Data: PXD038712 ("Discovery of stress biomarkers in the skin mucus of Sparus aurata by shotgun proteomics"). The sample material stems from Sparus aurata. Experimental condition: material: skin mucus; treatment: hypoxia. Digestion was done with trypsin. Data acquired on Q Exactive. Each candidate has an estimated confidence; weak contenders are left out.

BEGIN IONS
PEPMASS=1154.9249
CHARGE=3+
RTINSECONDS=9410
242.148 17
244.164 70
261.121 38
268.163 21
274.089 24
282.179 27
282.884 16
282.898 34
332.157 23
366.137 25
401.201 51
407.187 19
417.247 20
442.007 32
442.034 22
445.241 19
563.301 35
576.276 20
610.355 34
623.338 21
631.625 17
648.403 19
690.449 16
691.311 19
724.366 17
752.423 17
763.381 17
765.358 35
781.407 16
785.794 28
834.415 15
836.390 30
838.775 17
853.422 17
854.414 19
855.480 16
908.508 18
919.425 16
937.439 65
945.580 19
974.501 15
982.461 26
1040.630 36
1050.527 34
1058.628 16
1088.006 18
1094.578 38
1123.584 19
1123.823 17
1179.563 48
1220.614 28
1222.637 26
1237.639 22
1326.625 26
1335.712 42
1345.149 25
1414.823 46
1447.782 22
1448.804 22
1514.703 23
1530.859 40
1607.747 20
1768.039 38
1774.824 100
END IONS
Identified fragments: int. LPG 268.163, y5+ 563.301, int. PGLTLQ 610.355, b7-H2O+ 690.449, y7+ 765.358, y8+ 836.390, y9-H2O+ 919.425, y9+ 937.439, y10+ 1050.527, y11+ 1179.563, y12+ 1326.625, y14+ 1514.703, y16+ 1774.824
Best match: LLPGLTLQGQITNNPQPYSTFEITASDSIESK
ID confidence: 90%
Other possibilities: none
Mods: none | Explained intensity: 28% | Backbone bonds with an ion: 9 of 31 | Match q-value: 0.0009 | Protein's organism: Sparus aurata | Measured neutral mass: 3461.753 Da